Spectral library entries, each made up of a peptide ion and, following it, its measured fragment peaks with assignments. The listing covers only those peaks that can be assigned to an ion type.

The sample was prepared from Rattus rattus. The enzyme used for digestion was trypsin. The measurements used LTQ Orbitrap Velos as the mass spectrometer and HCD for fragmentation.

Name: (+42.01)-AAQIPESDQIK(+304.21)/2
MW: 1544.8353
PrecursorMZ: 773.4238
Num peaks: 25
101.071 22 immonium Q
102.055 2 immonium E
157.097 7 a2
167.082 2 b2-H2O
185.092 100 b2
285.155 2 a3
295.140 4 b3-H2O
296.124 3 b3-NH3
305.209 4 intact tag
313.150 31 b3
314.133 10 internal PES
314.159 3 b3 isotope
331.126 9 internal SDQ
426.235 3 b4
429.161 18 internal PESD
451.315 42 y1
557.220 9 internal PESDQ
564.399 10 y2
670.306 2 internal PESDQI
674.446 2 y3-H2O
675.431 6 y3-NH3
692.457 4 y3
807.487 2 y4
894.516 4 y5
1120.611 3 y7
How sure: almost certain

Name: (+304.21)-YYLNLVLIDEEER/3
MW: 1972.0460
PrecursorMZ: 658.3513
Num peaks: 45
102.055 3 immonium E
136.076 10 immonium Y
158.092 2 y1-NH3
175.119 16 y1
185.165 8 internal LV-CO
199.181 10 internal LI-CO
200.139 4 internal LN-CO
213.160 5 internal LV
227.175 3 internal LI
228.134 10 internal LN
229.118 2 internal ID
245.077 4 internal DE
249.160 2 internal YL-CO
277.155 2 internal YL
287.136 2 y2-NH3
304.161 17 y2
305.209 7 intact tag
327.203 2 internal NLV
374.119 3 internal DEE
391.197 5 internal YLN
433.204 9 y3
440.277 3 a1
468.272 34 b1
544.237 7 y4-H2O
562.247 31 y4
603.341 6 a2
631.336 50 b2
660.250 3 y5-NH3
677.273 53 y5
716.424 2 a3
744.420 28 b3
790.358 56 y6
830.468 3 a4
858.463 100 b4
885.430 3 y7-H2O
903.442 87 y7
943.553 5 a5
971.547 47 b5
1002.510 28 y8
1053.586 2 b6-NH3
1070.616 16 b6
1115.595 4 y9
1183.698 5 b7
1229.639 2 y10
1230.637 2 y10 isotope
How sure: highly likely

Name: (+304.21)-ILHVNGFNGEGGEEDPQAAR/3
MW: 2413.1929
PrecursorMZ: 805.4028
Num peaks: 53
102.055 3 immonium E
110.071 59 immonium H
112.087 1 immonium R-NH3
158.093 3 y1-NH3
159.077 1 internal GE-CO
172.072 3 internal NG
175.119 15 y1
187.071 4 internal GE
198.124 2 internal PQ-CO
209.140 5 internal HV-CO
223.155 2 internal LH-CO
226.119 12 internal PQ
229.130 2 y2-NH3
237.135 4 internal HV
244.093 2 internal GEG
246.156 3 y2
251.150 6 internal LH
271.140 2 internal VNG
297.156 7 internal PQA
300.168 2 y3-NH3
305.210 11 intact tag
317.194 5 y3
319.142 2 internal NGF
334.722 23 b3^2
341.146 1 internal DPQ
350.219 2 internal LHV
351.177 1 internal HVN
368.192 5 internal PQAA
384.258 3 b4^2
390.299 9 a1
412.180 1 internal DPQA
418.294 64 b1
428.227 2 y4-NH3
441.277 5 b5^2
445.251 3 y4
469.788 6 b6^2
503.383 7 a2
525.278 8 y5-NH3
531.378 62 b2
542.305 100 y5
640.304 1 y6-NH3
640.443 10 a3
657.332 2 y6
668.438 14 b3
739.510 1 a4
767.512 2 b4
786.372 2 y7
881.542 1 b5
938.569 1 b6
972.428 2 y9
1029.462 4 y10
1030.453 2 y10 isotope
1215.521 2 y12
How sure: almost certain